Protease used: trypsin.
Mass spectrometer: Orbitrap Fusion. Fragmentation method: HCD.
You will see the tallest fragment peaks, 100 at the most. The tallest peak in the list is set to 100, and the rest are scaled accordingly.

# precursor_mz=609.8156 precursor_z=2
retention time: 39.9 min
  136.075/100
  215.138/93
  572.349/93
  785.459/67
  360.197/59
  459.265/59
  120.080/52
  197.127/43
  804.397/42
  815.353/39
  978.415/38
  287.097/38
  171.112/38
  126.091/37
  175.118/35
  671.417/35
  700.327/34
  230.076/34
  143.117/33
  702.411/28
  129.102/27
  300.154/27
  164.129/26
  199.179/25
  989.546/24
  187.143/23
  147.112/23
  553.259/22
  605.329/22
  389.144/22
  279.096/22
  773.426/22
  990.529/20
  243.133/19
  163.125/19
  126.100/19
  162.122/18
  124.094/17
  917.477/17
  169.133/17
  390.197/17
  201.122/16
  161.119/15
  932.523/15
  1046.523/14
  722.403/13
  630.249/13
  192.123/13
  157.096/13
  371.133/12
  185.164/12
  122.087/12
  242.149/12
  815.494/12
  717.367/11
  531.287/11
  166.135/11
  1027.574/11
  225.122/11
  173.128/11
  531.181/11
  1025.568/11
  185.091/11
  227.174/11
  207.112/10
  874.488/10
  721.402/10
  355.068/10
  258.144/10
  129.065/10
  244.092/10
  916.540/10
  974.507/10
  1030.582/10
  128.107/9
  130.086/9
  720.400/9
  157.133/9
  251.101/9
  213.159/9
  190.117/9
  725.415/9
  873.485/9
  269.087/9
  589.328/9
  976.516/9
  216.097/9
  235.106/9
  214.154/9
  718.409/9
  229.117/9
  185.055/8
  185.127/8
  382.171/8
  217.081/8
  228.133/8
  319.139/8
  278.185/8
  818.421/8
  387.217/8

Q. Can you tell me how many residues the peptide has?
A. Length: 11 residues.

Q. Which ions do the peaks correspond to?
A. 175.118 = y1 +R, 360.197 = y3 +GQ, 459.265 = y4 +V, 572.349 = y5 +I, 671.417 = y6 +V, 785.459 = y7 +N, 932.523 = y8 +F, 989.546 = y9 +G, 230.076 = b2 +DN, 287.097 = b3 +G, 269.087 = b3-H2O, 531.181 = b5-NH3, 630.249 = b6-NH3, 319.139 = internal NGF, 120.080 = imm(F)

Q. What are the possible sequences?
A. DNGFNVIVGQR
Assignment confidence: very high, 99%
Not ruled out: n/a

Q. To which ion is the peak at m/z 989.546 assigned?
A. At m/z 989.546: y9, corresponding to the last 9 residues (GFNVIVGQR), charge 1+.

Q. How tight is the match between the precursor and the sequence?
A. The theoretical m/z is 609.8149, which gives an error of +1.1 ppm.

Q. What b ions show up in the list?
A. b2 and b3.